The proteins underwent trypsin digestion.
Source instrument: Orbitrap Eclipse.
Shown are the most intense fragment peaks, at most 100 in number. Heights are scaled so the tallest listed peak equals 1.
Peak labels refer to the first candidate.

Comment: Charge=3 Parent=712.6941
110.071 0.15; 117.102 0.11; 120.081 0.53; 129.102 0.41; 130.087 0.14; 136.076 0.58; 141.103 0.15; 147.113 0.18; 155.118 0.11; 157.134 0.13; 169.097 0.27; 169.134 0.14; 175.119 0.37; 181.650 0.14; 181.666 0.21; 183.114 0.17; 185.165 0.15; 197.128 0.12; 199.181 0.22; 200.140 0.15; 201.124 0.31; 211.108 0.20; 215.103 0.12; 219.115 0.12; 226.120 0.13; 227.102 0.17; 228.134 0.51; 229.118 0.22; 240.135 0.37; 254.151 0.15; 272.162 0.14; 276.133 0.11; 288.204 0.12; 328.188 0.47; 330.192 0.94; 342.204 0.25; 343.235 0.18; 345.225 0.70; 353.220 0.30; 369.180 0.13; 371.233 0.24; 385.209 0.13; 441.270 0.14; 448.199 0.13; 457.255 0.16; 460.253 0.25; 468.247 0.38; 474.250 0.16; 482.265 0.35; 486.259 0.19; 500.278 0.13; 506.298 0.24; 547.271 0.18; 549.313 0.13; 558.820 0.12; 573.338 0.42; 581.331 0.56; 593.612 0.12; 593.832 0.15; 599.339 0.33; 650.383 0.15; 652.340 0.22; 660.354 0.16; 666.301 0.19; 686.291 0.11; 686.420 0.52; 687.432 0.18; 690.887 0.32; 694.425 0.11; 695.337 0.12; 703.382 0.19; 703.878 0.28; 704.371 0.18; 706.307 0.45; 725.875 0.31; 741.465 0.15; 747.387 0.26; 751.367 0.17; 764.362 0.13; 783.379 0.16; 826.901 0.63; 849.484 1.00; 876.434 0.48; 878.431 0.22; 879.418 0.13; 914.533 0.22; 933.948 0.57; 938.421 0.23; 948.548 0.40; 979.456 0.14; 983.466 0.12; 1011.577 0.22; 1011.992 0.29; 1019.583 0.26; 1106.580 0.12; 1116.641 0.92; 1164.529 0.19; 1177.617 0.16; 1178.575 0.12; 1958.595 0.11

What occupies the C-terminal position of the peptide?
Arginine [R].

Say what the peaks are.
175.119: y1 +R; 474.250: y8²⁺; 652.340: y12²⁺; 725.875: y13²⁺ +F; 783.379: y14²⁺ +D; 826.901: y15²⁺ +S; 876.434: y16²⁺ +V; 933.948: y17²⁺ +D; 1011.992: y19²⁺ +GV; 385.209: b4; 879.418: b17-H2O²⁺; 120.081: immonium F

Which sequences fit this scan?
1. LGVDVSDFAVADISDRDSVR: near certain, 99%
Looks chimeric with: VQFQSGGNNSPAVYLLDGLR (3+), giving 228.134: b2; 288.204: y2; 345.225: y3; 460.253: y4; 573.338: y5; 686.420: y6; 849.484: y7; 948.548: y8; 1116.641: y10